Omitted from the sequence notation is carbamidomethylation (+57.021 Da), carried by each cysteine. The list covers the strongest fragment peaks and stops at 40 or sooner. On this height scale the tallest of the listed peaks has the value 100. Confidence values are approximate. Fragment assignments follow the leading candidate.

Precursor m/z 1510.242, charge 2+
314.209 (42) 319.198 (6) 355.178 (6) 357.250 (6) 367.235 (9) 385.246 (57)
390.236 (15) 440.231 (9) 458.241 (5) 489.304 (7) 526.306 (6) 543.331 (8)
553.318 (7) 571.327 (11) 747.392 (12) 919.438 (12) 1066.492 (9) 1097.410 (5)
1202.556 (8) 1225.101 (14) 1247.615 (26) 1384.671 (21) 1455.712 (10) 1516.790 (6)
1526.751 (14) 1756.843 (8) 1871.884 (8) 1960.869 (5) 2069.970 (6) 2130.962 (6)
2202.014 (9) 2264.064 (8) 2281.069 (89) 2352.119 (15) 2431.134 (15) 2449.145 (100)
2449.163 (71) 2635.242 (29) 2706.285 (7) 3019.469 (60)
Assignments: [(319.20, "y3 +ATK"), (390.24, "y4 +A"), (489.30, "y5 +V"), (747.39, "y7 +EE"), (919.44, "y9 +GD"), (1247.62, "y13"), (1384.67, "y14 +H"), (1455.71, "y15 +A"), (1526.75, "y16 +A"), (1756.84, "y18 +TE"), (2069.97, "y21 +AQN"), (2281.07, "y23 +PN"), (2352.12, "y24 +A"), (2449.16, "y25 +P"), (2635.24, "y26 +W"), (2706.29, "y27 +A"), (314.21, "b3 +SII"), (385.25, "b4 +A"), (571.33, "b5 +W"), (2264.06, "y23-NH3"), (2431.13, "y25-H2O"), (367.24, "b4-H2O"), (553.32, "b5-H2O"), (357.25, "a4"), (543.33, "a5"), (3019.47, "parent"), (355.18, "internal AWP")]
Suggested sequence: SIIAWPAPNAQNTEAAHGSALGDEEVAATK
How sure: near certain
Close rivals: n/a
Monoisotopic mass: 3018.4683 Da
Explained intensity: 75%
Source protein: Transketolase (tkt, A0ABY3Z9W4)
Residues: 264-293

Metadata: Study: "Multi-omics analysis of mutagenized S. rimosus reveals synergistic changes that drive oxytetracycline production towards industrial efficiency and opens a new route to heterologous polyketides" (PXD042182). The biological source of the sample is Streptomyces rimosus subsp. rimosus. Sample details: material: cells. Proteolytic enzyme: trypsin. Data were collected on Q Exactive HF. These are deconvoluted peaks, so an ion of higher charge, the precursor included, can appear at its 1+ m/z.